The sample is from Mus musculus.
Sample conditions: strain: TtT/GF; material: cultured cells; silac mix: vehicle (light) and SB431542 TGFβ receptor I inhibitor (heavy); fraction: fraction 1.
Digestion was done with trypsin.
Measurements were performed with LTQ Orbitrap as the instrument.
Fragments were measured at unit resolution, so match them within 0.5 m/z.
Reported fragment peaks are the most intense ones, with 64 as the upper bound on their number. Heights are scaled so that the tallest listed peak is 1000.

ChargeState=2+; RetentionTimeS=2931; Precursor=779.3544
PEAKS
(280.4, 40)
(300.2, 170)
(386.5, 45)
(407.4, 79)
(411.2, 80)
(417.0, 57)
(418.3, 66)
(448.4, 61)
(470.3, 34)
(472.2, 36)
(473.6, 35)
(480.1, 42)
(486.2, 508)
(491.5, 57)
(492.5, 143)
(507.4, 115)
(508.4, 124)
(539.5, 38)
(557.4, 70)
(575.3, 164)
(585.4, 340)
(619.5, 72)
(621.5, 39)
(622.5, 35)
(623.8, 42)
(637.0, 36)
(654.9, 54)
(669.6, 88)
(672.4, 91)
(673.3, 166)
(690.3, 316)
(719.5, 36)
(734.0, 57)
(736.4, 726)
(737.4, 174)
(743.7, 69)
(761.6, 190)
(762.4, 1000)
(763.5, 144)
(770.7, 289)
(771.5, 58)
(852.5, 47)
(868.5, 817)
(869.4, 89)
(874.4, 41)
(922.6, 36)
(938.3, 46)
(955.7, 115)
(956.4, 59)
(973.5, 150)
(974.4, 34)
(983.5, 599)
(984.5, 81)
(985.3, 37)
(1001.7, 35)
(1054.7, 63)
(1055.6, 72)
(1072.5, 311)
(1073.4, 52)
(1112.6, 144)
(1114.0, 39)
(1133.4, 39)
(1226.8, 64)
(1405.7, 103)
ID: SDENEDPSVVGEFK(+6.02) 0.99
Modified residues: a heavy SILAC label on K14
Elemental formula: C59[13C]6H98N16O28
Precursor error: +0.3 ppm
Matched intensity: 55%
Bond coverage: 10 of 13
From protein: Myoferlin (Myof, Q69ZN7)
Residues the ladder does not order: S1-E3, G11-E12
Fragment matches: y8 (868.5) | y9 (983.5) | y4 (486.2) | y5 (585.4) | b6 (690.3) | b10 (1072.5) | prec-H2O++ (770.7) | y2 (300.2) | b6-NH3 (673.3) | b5 (575.3) | b9 (973.5) | y10 (1112.6) | y9++ (492.5) | b13 (1405.7) | b6-H2O (672.4) | y8 isotope (869.4) | y12-H2O++ (669.6) | y9 isotope (984.5) | y3-H2O (411.2) | b10-NH3 (1055.6) | a4 (418.3) | y11 (1226.8) | b10 isotope (1073.4) | y7++ (386.5) | b8 (874.4) | b9 isotope (974.4)